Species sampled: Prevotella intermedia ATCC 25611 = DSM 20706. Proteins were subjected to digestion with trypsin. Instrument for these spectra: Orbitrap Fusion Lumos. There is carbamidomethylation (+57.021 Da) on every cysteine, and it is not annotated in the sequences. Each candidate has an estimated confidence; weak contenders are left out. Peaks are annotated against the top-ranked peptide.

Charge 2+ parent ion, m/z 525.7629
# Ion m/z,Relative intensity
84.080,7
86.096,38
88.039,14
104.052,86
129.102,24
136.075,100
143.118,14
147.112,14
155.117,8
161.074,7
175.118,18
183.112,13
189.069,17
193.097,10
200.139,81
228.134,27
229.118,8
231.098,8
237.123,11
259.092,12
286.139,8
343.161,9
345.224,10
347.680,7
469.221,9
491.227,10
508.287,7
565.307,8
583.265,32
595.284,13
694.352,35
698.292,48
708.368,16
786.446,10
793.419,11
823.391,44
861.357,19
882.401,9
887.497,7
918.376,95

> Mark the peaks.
{"84.080": "imm(K-NH3)", "86.096": "imm(L/I)", "88.039": "imm(D)", "129.102": "y1-H2O", "136.075": "imm(Y)", "147.112": "y1", "200.139": "a2", "228.134": "b2", "286.139": "internal DLG", "343.161": "b3", "595.284": "y5", "708.368": "y6", "823.391": "y7"}

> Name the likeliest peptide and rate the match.
NIDLGYNNK
Conf.: almost certain
Another precursor seems to contribute: MGYDNMYR, 2+, precursor 525.21. Ions: y1 175.118, b2 189.069, y3 469.221, y4 583.265, y5 698.292, y6 861.357, y7 918.376